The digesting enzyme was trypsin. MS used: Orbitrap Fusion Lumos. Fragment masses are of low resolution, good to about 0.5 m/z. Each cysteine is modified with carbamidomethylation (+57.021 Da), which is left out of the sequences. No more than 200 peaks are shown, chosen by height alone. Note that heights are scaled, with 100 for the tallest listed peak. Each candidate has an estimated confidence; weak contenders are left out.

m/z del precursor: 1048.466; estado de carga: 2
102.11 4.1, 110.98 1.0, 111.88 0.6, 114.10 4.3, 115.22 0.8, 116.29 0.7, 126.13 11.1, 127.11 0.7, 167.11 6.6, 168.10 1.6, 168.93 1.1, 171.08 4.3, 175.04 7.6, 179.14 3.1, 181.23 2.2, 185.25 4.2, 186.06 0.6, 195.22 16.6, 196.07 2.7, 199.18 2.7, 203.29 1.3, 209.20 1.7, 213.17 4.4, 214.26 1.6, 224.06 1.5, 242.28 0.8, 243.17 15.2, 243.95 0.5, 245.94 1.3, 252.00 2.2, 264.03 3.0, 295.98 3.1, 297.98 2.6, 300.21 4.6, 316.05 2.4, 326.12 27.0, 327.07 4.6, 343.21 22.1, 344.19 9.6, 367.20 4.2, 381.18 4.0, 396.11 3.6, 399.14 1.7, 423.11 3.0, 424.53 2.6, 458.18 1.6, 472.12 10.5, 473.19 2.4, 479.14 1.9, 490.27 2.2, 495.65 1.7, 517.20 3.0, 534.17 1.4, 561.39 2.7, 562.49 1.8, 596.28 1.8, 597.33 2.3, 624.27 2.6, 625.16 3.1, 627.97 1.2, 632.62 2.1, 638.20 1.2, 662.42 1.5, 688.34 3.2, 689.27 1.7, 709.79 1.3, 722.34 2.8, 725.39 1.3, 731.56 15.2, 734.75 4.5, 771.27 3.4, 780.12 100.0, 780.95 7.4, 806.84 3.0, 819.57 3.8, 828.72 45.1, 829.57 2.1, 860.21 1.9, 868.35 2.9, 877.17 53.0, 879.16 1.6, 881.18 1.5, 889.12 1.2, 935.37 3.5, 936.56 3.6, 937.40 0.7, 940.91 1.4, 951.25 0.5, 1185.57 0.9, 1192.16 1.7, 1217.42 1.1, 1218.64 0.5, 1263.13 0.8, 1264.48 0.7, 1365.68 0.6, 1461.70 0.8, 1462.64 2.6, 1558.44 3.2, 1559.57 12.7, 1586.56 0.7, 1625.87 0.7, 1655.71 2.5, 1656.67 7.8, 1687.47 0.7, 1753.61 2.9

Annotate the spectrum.
* 175.04 = y1
* 343.21 = y3
* 472.12 = y4
* 688.34 = y6
* 935.37 = y8
* 731.56 = y14++
* 780.12 = y15++
* 1655.71 = y16
* 828.72 = y16++
* 877.17 = y17++
* 114.10 = b1
* 243.17 = b2
* 344.19 = b3
* 1753.61 = b17
* 722.34 = y14-H2O++
* 326.12 = b3-H2O
* 423.11 = b4-H2O
* 316.05 = a3
* 473.19 = y4 M+1
* 689.27 = y6 M+1

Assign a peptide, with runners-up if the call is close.
[Acetyl]-AETPPPPTAGAESCSEEPAR
Confidence: 99%

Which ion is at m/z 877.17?
m/z 877.17 corresponds to y17++, i.e. the last 17 residues (PPPPTAGAESCSEEPAR), charge 2+.

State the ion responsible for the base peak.
That's y15++ at m/z 780.12, in other words the last 15 residues (PPTAGAESCSEEPAR), charge 2+.

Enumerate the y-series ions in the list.
y1, y3, y4, y6, y8, y14, y15, y16 and y17.

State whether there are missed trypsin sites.
Zero.